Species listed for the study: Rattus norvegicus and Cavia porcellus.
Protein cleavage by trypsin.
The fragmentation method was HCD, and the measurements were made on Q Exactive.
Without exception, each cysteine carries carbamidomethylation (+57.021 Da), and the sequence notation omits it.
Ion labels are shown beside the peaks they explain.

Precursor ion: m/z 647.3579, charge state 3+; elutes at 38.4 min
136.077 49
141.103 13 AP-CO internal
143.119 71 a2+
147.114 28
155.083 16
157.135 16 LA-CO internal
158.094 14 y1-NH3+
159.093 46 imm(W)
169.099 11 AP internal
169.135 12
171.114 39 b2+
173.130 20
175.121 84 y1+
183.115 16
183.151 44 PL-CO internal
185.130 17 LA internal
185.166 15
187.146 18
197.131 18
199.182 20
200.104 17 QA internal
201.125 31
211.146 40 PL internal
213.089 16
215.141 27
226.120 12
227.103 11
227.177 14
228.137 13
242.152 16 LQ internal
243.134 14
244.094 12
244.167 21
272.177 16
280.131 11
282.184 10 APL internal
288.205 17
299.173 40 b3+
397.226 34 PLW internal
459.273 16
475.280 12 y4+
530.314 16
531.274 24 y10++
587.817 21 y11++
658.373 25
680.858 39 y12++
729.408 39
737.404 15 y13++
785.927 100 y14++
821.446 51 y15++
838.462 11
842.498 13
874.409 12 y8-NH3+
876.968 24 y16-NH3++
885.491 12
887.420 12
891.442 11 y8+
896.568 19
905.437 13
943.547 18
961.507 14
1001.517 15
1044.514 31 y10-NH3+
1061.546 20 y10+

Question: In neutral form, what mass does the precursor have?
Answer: Multiplying (m/z − 1.00728) by 3 gives a neutral mass of 1939.052 Da.

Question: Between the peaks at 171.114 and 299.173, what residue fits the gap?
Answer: Spacing 128.059 -> glutamine (Q), residue mass 128.059.

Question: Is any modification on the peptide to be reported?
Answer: No modifications to list.

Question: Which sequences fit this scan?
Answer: GLQAPLWIGLASEEGSRR
Estimated confidence: very high
Next best: none

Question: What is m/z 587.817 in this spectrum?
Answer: Ion y11++ is the peak at m/z 587.817: the last 11 residues (IGLASEEGSRR), charge 2+.